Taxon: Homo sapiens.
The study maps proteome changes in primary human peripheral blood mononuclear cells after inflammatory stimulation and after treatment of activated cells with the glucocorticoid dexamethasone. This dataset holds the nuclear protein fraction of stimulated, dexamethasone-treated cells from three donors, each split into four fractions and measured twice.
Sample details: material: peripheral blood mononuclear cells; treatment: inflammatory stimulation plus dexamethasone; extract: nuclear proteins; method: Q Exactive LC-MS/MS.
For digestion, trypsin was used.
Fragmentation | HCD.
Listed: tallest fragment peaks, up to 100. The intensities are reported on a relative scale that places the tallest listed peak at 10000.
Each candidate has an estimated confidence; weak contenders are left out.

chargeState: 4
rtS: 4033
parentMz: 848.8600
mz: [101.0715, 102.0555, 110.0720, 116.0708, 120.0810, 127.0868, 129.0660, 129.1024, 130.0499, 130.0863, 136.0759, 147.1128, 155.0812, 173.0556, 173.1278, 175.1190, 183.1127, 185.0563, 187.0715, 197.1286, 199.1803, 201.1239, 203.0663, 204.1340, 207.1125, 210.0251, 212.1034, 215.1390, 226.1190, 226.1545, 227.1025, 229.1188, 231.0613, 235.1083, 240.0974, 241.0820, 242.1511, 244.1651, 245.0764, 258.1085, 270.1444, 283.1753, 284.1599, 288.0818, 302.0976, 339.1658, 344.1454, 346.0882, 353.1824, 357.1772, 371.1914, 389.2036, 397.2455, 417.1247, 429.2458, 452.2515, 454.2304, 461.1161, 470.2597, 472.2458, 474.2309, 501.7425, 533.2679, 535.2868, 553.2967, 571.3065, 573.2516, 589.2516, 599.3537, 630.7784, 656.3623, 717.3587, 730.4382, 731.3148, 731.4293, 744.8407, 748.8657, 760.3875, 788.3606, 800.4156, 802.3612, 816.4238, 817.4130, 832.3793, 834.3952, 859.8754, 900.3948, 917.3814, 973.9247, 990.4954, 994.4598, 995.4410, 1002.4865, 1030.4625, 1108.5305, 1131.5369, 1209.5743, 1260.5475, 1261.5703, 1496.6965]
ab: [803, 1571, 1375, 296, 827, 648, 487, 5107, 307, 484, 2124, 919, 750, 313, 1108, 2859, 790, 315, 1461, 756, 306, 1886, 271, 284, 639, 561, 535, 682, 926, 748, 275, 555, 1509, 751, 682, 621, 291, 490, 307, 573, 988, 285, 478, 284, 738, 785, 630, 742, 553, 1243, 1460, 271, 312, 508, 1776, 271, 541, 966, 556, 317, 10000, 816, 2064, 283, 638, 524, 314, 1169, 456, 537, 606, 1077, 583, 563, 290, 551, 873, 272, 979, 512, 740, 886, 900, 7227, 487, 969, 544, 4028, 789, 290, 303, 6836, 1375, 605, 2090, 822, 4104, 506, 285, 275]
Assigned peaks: y1 175.1190 | y4 474.2309 | y5 589.2516 | y6 717.3587 | y7 816.4238 | y9 1002.4865 | y9^2 501.7425 | y10 1131.5369 | y11^2 630.7784 | y13^2 744.8407 | y14^2 802.3612 | y15^2 859.8754 | y17^2 973.9247 | b2^2 129.1024 | b6 731.3148 | b8 917.3814 | b9 1030.4625 | b10^2 573.2516 | b11 1260.5475 | int(DDG) 288.0818 | int(DGE) 302.0976 | int(IDD) 344.1454 | int(DDD) 346.0882 | int(DDGE) 417.1247 | int(DDDD) 461.1161 | imm(E) 102.0555
Peptide matches:
1. KKEDDDGEIDDGEIDDDDLEEGEVKDPSDR (prob. 99%)
Modifications: none | Mass error: -2.2 ppm | From protein: Zinc finger CCCH domain-containing protein 18 (ZC3H18, Q86VM9) | Protein positions: 187-216 | Taxon: Homo sapiens | Stretches of unproven order: E3-D6, G7-E8, G12-E13, I14-D15, D18-L19, G22-E23, P27-D29